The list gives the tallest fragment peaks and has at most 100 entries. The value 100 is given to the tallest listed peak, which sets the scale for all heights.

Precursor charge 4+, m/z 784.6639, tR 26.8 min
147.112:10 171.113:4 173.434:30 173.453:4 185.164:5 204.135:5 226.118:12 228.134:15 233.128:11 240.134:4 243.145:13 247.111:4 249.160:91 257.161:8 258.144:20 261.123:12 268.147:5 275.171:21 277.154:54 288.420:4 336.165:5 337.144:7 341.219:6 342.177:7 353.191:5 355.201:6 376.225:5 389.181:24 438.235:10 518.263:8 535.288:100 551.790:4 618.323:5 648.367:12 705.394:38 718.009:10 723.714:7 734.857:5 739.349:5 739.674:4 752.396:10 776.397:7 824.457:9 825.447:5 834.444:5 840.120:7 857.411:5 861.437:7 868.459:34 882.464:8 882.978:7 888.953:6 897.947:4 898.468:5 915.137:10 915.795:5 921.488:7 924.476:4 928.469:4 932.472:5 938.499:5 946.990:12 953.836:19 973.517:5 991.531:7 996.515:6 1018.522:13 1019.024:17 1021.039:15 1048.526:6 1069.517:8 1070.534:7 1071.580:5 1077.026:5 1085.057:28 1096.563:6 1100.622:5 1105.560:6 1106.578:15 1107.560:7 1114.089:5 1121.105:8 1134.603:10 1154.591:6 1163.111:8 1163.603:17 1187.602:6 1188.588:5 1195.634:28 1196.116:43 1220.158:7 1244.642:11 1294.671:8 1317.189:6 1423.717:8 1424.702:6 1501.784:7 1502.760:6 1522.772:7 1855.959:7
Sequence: YLVQNKPEKPLSREELDEVYGLPYQK, 99%
Modifications: none
Chemical formula: C143H223N35O44
Share of listed intensity explained: 59%
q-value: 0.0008
Source protein: Iron-sulfur protein (CD630_09980, Q18AK0)
Organism: Clostridioides difficile
Measured neutral mass: 3134.626 Da
Ions assigned:
* 535.29 = y4
* 249.16 = a2
* 277.15 = b2
* 705.39 = y6
* 868.46 = y7
* 1195.63 = y20^2+
* 1085.06 = b18^2+
* 389.18 = internal PYQ
* 275.17 = y2
* 258.14 = y2-17
* 953.84 = y24^3+
* 1019.02 = y17^2+ iso1
* 228.13 = internal VQ
* 243.15 = internal NK
* 1018.52 = y17^2+
* 648.37 = y5
* 261.12 = internal PY
* 233.13 = internal PY-28
* 1244.64 = b21^2+
* 147.11 = y1
* 1134.60 = b19^2+
* 438.24 = y3
* 257.16 = y2-18
* 518.26 = y4-17
* 723.71 = b18^3+
* 342.18 = internal VQN
* 840.12 = y21^3+
* 861.44 = y14-17^2+
* 991.53 = y25^3+
* 341.22 = internal LVQ
* 1096.56 = y9
* 355.20 = internal KPE
* 268.15 = y4^2+
* 376.23 = b3
* 825.45 = b7-18
* 1100.62 = b9
* 618.32 = b5
* 171.11 = internal GL

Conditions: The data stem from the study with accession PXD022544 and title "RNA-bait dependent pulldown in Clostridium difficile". organism=Clostridioides difficile 630. Experimental condition: strain: 630; material: cell lysate; extract: RNA-bait pull-down eluate (streptavidin beads). The proteins underwent trypsin digestion. Note that the data were acquired on Orbitrap Fusion with HCD fragmentation.